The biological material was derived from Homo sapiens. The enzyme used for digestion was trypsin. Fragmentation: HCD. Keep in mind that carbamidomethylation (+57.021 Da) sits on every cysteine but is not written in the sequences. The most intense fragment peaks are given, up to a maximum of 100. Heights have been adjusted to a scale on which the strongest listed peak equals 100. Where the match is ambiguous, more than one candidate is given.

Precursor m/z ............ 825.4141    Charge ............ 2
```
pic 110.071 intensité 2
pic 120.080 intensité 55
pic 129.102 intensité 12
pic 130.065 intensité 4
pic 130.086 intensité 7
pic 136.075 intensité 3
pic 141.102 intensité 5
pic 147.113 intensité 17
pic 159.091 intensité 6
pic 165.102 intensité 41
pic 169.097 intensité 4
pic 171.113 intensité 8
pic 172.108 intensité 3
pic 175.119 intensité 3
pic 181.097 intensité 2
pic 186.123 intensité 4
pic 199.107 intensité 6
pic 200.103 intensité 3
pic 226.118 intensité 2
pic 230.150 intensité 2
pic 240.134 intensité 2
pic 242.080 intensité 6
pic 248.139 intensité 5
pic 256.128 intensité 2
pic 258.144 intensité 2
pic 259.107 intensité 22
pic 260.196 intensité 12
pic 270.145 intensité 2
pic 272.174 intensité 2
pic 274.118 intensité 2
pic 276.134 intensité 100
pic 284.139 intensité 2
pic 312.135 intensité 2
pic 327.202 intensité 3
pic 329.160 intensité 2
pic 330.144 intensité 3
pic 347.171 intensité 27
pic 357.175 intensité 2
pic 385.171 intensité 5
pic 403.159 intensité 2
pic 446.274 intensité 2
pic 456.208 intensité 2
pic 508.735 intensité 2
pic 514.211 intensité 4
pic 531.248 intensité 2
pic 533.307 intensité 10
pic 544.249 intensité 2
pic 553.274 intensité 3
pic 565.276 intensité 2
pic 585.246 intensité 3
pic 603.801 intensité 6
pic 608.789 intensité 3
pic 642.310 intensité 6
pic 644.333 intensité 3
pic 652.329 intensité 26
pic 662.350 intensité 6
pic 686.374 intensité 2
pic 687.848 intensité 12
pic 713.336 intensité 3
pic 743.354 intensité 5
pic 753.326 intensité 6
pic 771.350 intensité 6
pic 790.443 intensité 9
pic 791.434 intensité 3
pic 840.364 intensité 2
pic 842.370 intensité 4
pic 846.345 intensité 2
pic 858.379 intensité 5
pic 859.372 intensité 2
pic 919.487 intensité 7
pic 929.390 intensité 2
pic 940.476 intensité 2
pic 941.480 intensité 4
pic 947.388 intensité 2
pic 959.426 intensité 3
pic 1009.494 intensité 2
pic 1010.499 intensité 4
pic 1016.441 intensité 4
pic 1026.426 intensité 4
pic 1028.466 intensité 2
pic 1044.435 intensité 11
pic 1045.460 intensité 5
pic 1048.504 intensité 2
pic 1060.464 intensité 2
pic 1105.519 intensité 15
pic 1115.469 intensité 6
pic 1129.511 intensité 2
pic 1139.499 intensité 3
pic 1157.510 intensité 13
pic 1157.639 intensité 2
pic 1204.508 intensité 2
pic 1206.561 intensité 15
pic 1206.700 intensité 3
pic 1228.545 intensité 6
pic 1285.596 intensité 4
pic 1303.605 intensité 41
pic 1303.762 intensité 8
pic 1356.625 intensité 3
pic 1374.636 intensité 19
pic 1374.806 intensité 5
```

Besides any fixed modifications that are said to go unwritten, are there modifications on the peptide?
None to report.

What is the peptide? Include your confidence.
FQAPTGEEKESWIK
Estimated confidence: very strong, 99%

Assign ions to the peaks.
{"y1": 147.113, "y2": 260.196, "y3": 446.274, "y4": 533.307, "y5": 662.350, "y6": 790.443, "y7": 919.487, "y9++": 553.274, "y10++": 603.801, "y11++": 652.329, "y12++": 687.848, "b2": 276.134, "b3": 347.171, "y1-H2O": 129.102, "y1-NH3": 130.086, "y5-H2O": 644.333, "b2-NH3": 259.107, "b3-H2O": 329.160, "b3-NH3": 330.144, "b8-H2O": 842.370, "b13-H2O++": 743.354, "a2": 248.139, "int AP-CO": 141.102, "int AP": 169.097, "int PT-CO": 171.113, "int QA-CO": 172.108, "int PT-H2O": 181.097, "int PT": 199.107, "int QA": 200.103, "int EK-CO": 230.150, "int EK-H2O": 240.134, "int PTG": 256.128, "int EK": 258.144, "int APT": 270.145, "int SW": 274.118, "int PTGE": 385.171, "int ESW": 403.159, "int PTGEE": 514.211, "int PTGEEK": 642.310, "imm. F": 120.080, "imm. W": 159.091}